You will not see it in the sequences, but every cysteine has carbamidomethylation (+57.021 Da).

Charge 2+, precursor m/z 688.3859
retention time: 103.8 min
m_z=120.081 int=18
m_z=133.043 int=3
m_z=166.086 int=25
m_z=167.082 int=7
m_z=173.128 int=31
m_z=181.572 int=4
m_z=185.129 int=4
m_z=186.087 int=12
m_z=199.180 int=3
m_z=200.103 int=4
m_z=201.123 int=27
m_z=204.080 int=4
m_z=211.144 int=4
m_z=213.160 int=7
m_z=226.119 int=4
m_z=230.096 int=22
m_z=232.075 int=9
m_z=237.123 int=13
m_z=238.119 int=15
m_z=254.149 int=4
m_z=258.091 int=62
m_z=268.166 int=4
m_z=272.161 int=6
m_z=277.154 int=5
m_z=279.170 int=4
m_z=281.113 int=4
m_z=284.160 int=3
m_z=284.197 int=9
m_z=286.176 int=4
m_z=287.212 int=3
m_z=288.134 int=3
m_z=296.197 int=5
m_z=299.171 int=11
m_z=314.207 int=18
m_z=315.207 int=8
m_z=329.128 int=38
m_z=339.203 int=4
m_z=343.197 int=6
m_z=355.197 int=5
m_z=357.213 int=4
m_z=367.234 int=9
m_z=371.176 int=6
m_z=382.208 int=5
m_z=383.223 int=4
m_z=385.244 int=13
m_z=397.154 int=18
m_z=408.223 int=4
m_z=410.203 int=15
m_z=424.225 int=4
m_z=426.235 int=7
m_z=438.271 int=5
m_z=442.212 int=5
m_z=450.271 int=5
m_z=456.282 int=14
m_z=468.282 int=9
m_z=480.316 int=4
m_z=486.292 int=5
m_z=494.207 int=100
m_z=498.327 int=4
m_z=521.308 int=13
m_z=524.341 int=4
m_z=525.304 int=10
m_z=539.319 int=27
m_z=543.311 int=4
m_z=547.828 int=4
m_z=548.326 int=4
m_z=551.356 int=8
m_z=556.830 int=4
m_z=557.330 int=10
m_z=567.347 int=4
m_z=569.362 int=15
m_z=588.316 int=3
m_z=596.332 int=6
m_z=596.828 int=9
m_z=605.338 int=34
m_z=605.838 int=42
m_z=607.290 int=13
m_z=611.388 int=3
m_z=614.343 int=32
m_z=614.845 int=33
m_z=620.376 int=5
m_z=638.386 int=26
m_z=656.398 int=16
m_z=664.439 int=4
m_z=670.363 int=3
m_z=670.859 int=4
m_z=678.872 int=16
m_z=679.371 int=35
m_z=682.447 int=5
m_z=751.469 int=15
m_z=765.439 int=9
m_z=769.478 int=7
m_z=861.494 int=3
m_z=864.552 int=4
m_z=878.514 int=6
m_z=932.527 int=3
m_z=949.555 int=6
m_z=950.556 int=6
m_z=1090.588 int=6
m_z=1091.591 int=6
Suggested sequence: SIIATAVLLPCAF
Probability: 99%
Explained intensity: 44%; Bonds covered: 11 of 12; Taxon: Homo sapiens; Order not fixed by the main ion series: S1-I2
Peak identities:
- 120.081: imm(F)
- 133.043: imm(C(cam))
- 166.086: y1
- 173.128: a2
- 201.123: b2
- 237.123: y2
- 254.149: internal TAV-H2O
- 268.166: internal IAT-H2O
- 272.161: internal TAV
- 284.197: internal AVL
- 286.176: internal IAT
- 296.197: b3-H2O
- 314.207: b3
- 329.128: internal PCA
- 343.197: internal ATAV
- 357.213: internal IATA
- 367.234: b4-H2O
- 371.176: internal LPC
- 385.244: b4
- 397.154: y3
- 442.212: internal LPCA
- 468.282: b5-H2O
- 486.292: b5
- 494.207: y4
- 539.319: b6-H2O
- 557.330: b6
- 607.290: y5
- 638.386: b7-H2O
- 656.398: b7
- 751.469: b8-H2O
- 769.478: b8
- 864.552: b9-H2O

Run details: The biological source of the sample is Homo sapiens. The proteins were cleaved with chymotrypsin. How were the spectra acquired? On Orbitrap Eclipse, using HCD.